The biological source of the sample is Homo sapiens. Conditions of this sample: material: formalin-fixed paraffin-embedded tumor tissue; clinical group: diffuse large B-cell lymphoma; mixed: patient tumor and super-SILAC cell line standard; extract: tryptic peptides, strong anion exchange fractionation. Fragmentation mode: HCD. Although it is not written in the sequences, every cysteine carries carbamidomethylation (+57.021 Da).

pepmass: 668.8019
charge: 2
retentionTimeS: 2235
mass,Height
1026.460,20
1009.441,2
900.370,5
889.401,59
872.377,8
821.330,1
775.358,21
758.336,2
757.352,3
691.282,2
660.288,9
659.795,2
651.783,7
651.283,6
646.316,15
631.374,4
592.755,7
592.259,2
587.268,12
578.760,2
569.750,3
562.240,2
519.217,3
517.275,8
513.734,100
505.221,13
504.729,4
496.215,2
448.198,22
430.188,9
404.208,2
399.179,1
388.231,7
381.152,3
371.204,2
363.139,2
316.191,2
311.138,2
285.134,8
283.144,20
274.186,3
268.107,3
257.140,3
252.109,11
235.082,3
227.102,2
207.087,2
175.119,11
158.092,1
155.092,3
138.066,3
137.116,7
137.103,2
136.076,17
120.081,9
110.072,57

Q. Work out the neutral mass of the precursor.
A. With 1.00728 as the proton mass, (m/z − 1.00728) × 2 = 1335.589 Da.

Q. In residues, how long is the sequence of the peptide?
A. 10 amino acid residues.

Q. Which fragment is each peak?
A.
immonium H	110.072
immonium F	120.081
immonium Y	136.076
y1-NH3	158.092
y1	175.119
HN internal	252.109
FH-CO internal	257.140
y2	274.186
a2	283.144
FH internal	285.134
b2	311.138
y3-NH3	371.204
HNQ[+0.9840] internal	381.152
y3	388.231
FHN internal	399.179
b3-H2O	430.188
b3	448.198
y8-H2O 2+	504.729
y8-NH3 2+	505.221
y8 2+	513.734
y4	517.275
b4	562.240
y9-NH3 2+	578.760
y9 2+	587.268
y5	646.316
parent-H2O 2+	659.795
parent-NH3 2+	660.288
b5	691.282
y6-H2O	757.352
y6-NH3	758.336
y6	775.358
y7-NH3	872.377
y7	889.401
y8-NH3	1009.441
y8	1026.460

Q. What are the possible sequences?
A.
- YFHNQ[+0.9840]EENVR, probability 99%